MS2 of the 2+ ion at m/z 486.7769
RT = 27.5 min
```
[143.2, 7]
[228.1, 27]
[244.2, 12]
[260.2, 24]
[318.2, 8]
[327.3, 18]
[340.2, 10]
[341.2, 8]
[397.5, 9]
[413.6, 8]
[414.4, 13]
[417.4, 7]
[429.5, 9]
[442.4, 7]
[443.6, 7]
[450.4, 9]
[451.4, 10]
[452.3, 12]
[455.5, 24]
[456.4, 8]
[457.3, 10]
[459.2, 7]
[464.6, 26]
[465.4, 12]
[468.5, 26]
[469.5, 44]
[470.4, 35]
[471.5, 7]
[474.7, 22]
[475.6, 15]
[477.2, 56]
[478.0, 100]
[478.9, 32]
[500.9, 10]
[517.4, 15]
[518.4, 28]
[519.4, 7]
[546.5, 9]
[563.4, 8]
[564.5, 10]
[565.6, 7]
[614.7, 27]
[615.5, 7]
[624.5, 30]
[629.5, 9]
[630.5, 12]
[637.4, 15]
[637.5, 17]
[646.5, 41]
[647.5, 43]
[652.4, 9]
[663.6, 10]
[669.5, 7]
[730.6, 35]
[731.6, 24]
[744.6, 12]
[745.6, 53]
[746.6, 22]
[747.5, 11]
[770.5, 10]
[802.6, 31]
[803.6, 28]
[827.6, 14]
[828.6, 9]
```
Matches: {"[Carbamidomethyl]-LGVQTVNGK": "moderate, 80%", "something else": "very low, 20%"}
Peaks accounted for: 143.2 a1, 228.1 b2, 318.2 y3, 327.3 b3, 417.4 y4, 455.5 b4, 456.4 b4 13C, 478.0 parent-H2O++, 518.4 y5, 519.4 y5 13C, 629.5 y6-NH3, 637.5 b6-H2O, 646.5 y6, 745.6 y7, 746.6 y7 13C, 802.6 y8

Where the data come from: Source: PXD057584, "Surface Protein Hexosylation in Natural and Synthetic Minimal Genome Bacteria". Species in the dataset: Mycoplasmoides genitalium G37 and Mycoplasma mycoides subsp. capri str. GM12. Experimental condition: strain: JCVI-Syn3A; material: membrane-enriched cell fraction; genotype: synthetic minimal genome; medium: SP4 medium with 3 mg/mL maltose; time: stationary phase; extract: trypsin/Lys-C digest, C18 cleanup. Enzymatic digestion was performed using trypsin. Mass spectrometer: LTQ Orbitrap Velos Pro. Fragments were measured at unit resolution, so match them within 0.5 m/z.